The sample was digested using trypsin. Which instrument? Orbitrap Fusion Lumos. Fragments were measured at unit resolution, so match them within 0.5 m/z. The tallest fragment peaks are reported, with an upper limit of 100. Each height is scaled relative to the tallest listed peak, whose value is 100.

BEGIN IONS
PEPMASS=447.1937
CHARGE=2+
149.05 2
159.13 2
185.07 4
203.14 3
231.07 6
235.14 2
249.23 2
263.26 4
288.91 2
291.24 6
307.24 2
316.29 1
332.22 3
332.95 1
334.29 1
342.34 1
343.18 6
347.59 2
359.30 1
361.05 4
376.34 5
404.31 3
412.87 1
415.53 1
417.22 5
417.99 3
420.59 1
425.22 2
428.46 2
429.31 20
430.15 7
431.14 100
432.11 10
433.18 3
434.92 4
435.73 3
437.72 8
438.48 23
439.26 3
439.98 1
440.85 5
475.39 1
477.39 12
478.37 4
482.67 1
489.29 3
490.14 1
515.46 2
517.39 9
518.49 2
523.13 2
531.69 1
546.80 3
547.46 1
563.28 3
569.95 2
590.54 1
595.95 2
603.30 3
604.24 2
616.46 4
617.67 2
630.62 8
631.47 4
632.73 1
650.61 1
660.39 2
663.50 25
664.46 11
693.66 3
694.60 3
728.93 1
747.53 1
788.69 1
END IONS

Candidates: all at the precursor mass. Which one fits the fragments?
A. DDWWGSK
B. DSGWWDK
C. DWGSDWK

A (DDWWGSK).

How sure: secure, 98%
Annotation: a(2) 203.14; b(2) 231.07; y(3) 291.24; y(5)++ 332.22; b(3) 417.22; p-H2O++ 438.48; y(4) 477.39; y(4) 13C 478.37; b(4) 603.30; b(4) 13C 604.24; y(5) 663.50; y(5) 13C 664.46